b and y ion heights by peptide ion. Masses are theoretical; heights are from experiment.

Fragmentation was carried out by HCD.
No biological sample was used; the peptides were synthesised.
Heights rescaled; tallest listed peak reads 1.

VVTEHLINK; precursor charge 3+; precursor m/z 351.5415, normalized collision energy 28
147.113; 0.43 "y1"
199.144; 0.25 "b2"
261.156; 0.64 "y2"
312.695; 0.96 "y5^2+"
374.240; 0.40 "y3"
377.216; 0.18 "y6^2+"
427.740; 1.00 "y7^2+"
477.274; 0.36 "y8^2+"
487.324; 0.50 "y4"
624.383; 0.87 "y5"
753.425; 0.38 "y6"
854.473; 0.36 "y7"

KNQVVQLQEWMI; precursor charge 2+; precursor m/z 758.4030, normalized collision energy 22
263.142; 0.82 "y2"
371.204; 0.34 "b3"
449.222; 0.08 "y3"
470.272; 0.23 "b4"
534.296; 0.18 "b9^2+"
569.341; 0.41 "b5"
578.264; 0.06 "y4"
627.336; 0.87 "b10^2+"
692.856; 1.00 "b11^2+"
697.399; 0.09 "b6"
810.483; 0.21 "b7"
938.542; 0.20 "b8"
947.466; 0.10 "y7"
1067.584; 0.39 "b9"
1253.664; 0.58 "b10"

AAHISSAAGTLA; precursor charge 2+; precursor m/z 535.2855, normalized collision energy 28
143.081; 0.01 "b2"
203.139; 0.70 "y2"
280.140; 0.11 "b3"
304.187; 0.04 "y3"
355.185; 0.10 "b8^2+"
361.208; 0.02 "y4"
383.696; 0.10 "b9^2+"
393.224; 0.14 "b4"
432.245; 0.04 "y5"
434.220; 0.38 "b10^2+"
480.257; 0.07 "b5"
490.762; 0.06 "b11^2+"
503.282; 0.01 "y6"
567.289; 0.05 "b6"
638.326; 0.19 "b7"
677.346; 0.01 "y8"
709.363; 0.34 "b8"
766.384; 0.34 "b9"
867.432; 1.00 "b10"
980.516; 0.01 "b11"

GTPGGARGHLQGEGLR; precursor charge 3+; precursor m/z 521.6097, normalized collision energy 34
159.076; 0.12 "b2"
175.119; 0.08 "y1"
345.224; 0.06 "y3"
386.719; 0.03 "y7^2+"
531.289; 0.21 "y5"
561.810; 0.02 "y10^2+"
597.310; 0.02 "b7"
609.802; 0.01 "b13^2+"
625.839; 0.14 "y12^2+"
638.313; 0.02 "b14^2+"
654.350; 0.59 "y13^2+"
659.347; 0.13 "y6"
694.855; 0.06 "b15^2+"
702.876; 1.00 "y14^2+"
772.431; 0.04 "y7"
791.391; 0.02 "b9"

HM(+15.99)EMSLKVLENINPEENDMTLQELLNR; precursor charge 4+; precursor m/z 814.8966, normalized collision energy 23
175.119; 0.10 "y1"
285.102; 0.02 "b2"
289.162; 0.37 "y2"
386.719; 0.08 "y6^2+"
402.246; 0.38 "y3"
443.261; 0.11 "y7^2+"
486.736; 0.03 "b8^2+"
493.785; 0.06 "y8^2+"
515.330; 0.26 "y4"
543.278; 0.06 "b9^2+"
545.185; 0.02 "b4"
559.305; 0.05 "y9^2+"
607.799; 0.06 "b10^2+"
637.638; 0.06 "b16^3+"
644.373; 0.42 "y5"
664.820; 0.08 "b11^2+"
713.994; 0.21 "b18^3+"
721.363; 0.27 "b12^2+"
745.301; 0.04 "b6"
757.674; 0.03 "b19^3+"
772.431; 0.78 "y6"
778.384; 1.00 "b13^2+"
791.357; 0.27 "b20^3+"
826.910; 0.03 "b14^2+"
851.409; 0.11 "y14^2+"
885.515; 0.32 "y7"
891.432; 0.21 "b15^2+"
914.752; 0.17 "b23^3+"
955.953; 0.20 "b16^2+"
986.563; 0.35 "y8"
1012.974; 0.08 "b17^2+"
1070.488; 0.33 "b18^2+"
1117.603; 0.10 "y9"
1136.008; 0.12 "b19^2+"
1186.532; 0.09 "b20^2+"
1232.630; 0.04 "y10"
1243.074; 0.06 "b21^2+"
1371.625; 0.04 "b23^2+"

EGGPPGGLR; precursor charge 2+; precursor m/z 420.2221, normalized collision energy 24
175.119; 0.04 "y1"
187.071; 0.02 "b2"
244.093; 0.02 "b3"
250.153; 0.04 "y5^2+"
288.203; 0.03 "y2"
298.679; 0.75 "y6^2+"
327.190; 0.11 "y7^2+"
341.146; 0.01 "b4"
345.224; 0.09 "y3"
355.701; 0.02 "y8^2+"
402.246; 0.45 "y4"
438.198; 0.01 "b5"
499.299; 1.00 "y5"
596.352; 0.09 "y6"
653.373; 0.07 "y7"
710.394; 0.05 "y8"